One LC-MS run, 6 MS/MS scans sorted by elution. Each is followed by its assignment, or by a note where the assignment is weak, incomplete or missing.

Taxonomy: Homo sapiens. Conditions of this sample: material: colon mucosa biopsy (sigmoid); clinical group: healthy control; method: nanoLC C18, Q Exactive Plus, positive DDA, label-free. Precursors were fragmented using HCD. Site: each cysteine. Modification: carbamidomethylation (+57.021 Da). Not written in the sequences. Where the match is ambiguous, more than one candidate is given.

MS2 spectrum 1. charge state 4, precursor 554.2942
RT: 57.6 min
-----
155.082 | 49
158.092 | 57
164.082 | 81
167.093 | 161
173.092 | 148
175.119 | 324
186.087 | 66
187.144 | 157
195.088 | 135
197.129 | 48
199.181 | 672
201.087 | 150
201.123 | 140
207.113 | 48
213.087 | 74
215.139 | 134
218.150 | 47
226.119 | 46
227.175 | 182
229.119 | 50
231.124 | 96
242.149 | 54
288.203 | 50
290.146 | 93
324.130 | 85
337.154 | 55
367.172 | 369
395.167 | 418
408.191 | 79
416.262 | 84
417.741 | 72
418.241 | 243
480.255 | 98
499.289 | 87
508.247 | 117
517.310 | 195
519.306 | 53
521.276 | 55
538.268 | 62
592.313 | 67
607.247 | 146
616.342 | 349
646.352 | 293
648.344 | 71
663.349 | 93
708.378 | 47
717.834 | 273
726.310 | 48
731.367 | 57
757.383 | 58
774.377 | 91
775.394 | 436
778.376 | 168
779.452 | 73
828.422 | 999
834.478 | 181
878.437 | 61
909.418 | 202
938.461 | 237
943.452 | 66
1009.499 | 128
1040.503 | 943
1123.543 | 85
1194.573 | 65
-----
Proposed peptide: IRQRLLAEGHPDPDAELQR
Chance of being right: 0.90
Monoisotopic mass: 2213.1665 Da; Species: Homo sapiens
Peak labels:
* 158.09 = y1-NH3
* 175.12 = y1
* 324.13 = int. EGH
* 395.17 = int. AEGH
* 416.26 = y3
* 616.34 = y5
* 717.83 = y13^2+
* 731.37 = y6
* 774.38 = y14^2+
* 828.42 = y7
* 943.45 = y8
* 1040.50 = y9

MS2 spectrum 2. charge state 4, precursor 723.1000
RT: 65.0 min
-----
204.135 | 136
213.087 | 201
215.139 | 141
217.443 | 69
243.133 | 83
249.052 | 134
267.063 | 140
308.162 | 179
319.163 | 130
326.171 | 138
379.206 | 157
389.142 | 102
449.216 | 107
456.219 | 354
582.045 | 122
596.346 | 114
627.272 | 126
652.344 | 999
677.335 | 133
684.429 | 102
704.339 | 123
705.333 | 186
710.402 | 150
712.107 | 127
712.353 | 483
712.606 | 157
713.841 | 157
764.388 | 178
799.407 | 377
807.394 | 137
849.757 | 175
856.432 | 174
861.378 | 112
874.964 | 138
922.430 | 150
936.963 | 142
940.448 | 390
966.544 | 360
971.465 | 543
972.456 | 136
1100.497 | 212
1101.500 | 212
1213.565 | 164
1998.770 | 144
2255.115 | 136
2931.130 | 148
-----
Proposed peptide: [Carbamyl]-FNELDQAGSTLARETLEDGFPVHDGK
Chance of being right: 0.90
Monoisotopic mass: 2888.3577 Da; Species: Homo sapiens
Peak labels:
* 204.14 = y2
* 319.16 = y3
* 449.22 = int. PVHD
* 456.22 = y4
* 652.34 = y6
* 713.84 = y13-NH3^2+
* 799.41 = y7
* 856.43 = y8
* 861.38 = b7
* 971.47 = y9
* 1100.50 = y10
* 1101.50 = y10 iso1
* 1213.57 = y11

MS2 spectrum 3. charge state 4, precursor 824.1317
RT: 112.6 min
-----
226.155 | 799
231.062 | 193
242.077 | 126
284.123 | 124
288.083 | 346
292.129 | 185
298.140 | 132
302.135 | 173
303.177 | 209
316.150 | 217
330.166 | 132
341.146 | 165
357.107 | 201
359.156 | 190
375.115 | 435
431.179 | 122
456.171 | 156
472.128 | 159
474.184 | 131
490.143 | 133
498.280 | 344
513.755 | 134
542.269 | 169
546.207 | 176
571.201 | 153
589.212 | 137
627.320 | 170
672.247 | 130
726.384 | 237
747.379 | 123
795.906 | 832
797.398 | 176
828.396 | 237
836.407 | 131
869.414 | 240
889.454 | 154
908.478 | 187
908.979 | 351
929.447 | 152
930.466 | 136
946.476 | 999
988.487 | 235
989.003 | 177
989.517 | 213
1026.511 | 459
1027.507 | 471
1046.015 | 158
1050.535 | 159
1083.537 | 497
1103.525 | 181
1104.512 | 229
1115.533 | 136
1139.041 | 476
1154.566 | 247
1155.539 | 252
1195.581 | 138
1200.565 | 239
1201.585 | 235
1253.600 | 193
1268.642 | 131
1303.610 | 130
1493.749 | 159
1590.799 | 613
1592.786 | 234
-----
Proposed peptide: [Carbamyl]-DSGNDVTDIADDGCPKPPEIAHGYVEHSVR
Chance of being right: 0.90
Monoisotopic mass: 3292.4691 Da; Species: Homo sapiens
Peak labels:
* 288.08 = int. DDG
* 298.14 = int. DVT-H2O
* 316.15 = int. DVT
* 330.17 = int. TDI
* 431.18 = int. DVTD
* 498.28 = y4
* 542.27 = y9^2+
* 627.32 = y5
* 726.38 = y6
* 747.38 = y13^2+
* 795.91 = y14^2+
* 889.45 = y7
* 908.48 = y16^2+
* 908.98 = y16^2+ iso1
* 929.45 = y8-NH3
* 946.48 = y8
* 988.49 = y17^2+
* 1083.54 = y9
* 1154.57 = y10
* 1493.75 = y13
* 1590.80 = y14

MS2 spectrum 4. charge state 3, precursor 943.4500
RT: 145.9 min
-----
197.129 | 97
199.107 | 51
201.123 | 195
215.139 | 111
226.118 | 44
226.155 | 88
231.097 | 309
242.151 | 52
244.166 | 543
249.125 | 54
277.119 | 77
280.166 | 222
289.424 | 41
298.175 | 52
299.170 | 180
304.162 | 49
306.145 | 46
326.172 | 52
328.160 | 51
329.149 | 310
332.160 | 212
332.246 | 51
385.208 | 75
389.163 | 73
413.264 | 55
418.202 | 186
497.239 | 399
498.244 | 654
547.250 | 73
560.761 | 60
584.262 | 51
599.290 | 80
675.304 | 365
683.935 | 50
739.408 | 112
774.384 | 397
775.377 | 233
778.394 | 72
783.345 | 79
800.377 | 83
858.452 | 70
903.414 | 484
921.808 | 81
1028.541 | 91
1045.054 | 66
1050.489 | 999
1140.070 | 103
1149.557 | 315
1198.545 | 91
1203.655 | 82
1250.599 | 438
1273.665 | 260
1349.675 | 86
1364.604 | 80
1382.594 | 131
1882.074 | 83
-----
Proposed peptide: [Carbamyl]-KDINDNPPTCPSPVTVFEVQENER
Chance of being right: 0.90
Monoisotopic mass: 2827.3083 Da; Species: Homo sapiens
Peak labels:
* 197.13 = int. PV
* 199.11 = int. PT
* 201.12 = int. VT
* 249.13 = b4-NH3^2+
* 277.12 = int. FE
* 280.17 = int. PVT-H2O
* 298.18 = int. PVT
* 304.16 = y2
* 306.15 = b5-H2O^2+
* 329.15 = y5-H2O^2+
* 385.21 = int. SPVT
* 418.20 = y3
* 497.24 = b4-NH3
* 547.25 = y4
* 675.30 = y5
* 774.38 = y6
* 903.41 = y7
* 1050.49 = y8
* 1149.56 = y9
* 1250.60 = y10
* 1349.68 = y11
* 1364.60 = b12-H2O
* 1382.59 = b12

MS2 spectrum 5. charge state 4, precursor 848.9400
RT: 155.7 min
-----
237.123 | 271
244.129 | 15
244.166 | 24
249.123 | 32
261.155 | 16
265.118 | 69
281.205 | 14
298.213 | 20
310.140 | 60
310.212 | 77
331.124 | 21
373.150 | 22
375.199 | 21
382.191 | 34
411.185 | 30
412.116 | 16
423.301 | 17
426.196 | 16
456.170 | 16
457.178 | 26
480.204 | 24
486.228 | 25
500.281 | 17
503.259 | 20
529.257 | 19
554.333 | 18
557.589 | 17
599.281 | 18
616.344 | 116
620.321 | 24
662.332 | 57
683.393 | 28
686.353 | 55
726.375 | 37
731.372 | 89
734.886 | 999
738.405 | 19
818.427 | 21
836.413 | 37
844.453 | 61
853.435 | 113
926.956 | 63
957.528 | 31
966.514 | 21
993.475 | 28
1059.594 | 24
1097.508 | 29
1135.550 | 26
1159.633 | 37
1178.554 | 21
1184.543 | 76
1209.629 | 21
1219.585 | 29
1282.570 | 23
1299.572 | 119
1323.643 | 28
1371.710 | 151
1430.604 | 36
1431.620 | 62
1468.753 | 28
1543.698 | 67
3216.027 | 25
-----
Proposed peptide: RVVQCSDLGLDKVPKDLPPDTTLLDLQNNK isolated at M+1
Chance of being right: 0.60
Other possibilities: RVVQ[Deamidated]CSDLGLDKVPKDLPPDTTLLDLQNNK (confidence 0.25)
Deamidation and a 13C precursor both add about 1 Da.
Species: Homo sapiens
Peak labels for the leading candidate:
* 244.13 = y2-NH3
* 261.16 = y2
* 310.14 = int. PPD
* 375.20 = y3
* 411.19 = int. PPDT
* 486.23 = y4-NH3
* 503.26 = y4
* 616.34 = y5
* 686.35 = b12^2+
* 726.38 = y13-NH3^2+
* 731.37 = y6
* 734.89 = y13^2+
* 844.45 = y7
* 957.53 = y8
* 1159.63 = y10
* 1209.63 = b22-NH3^2+
* 1371.71 = b12
* 1468.75 = y13

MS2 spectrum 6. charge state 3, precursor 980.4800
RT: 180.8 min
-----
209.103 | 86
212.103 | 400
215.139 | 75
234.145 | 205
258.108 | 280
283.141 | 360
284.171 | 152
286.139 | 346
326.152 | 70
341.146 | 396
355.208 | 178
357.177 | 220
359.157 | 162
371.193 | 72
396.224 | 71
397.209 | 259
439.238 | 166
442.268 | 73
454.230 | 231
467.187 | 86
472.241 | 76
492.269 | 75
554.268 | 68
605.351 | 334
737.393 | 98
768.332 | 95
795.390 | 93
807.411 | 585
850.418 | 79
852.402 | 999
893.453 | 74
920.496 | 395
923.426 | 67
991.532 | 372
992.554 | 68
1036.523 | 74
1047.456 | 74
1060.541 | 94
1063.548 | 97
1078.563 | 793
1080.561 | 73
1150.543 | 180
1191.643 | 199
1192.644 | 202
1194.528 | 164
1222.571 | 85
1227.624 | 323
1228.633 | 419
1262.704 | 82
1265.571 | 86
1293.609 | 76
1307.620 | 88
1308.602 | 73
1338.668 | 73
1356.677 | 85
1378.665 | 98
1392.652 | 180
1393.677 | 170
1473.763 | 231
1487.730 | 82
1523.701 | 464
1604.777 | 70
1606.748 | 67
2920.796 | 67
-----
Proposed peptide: [Acetyl]-ADALTNAVAHVDDMPNALSALSDLHAHK
Chance of being right: 0.90
Monoisotopic mass: 2938.4243 Da; Species: Homo sapiens
Peak labels:
* 283.14 = int. PNA
* 284.17 = y2
* 355.21 = y3
* 396.22 = int. PNAL
* 467.19 = int. HVDD
* 492.27 = y4
* 605.35 = y5
* 737.39 = y14^2+
* 807.41 = y7
* 852.40 = b9-NH3
* 920.50 = y8
* 991.53 = y9
* 1078.56 = y10
* 1191.64 = y11
* 1192.64 = y11 iso1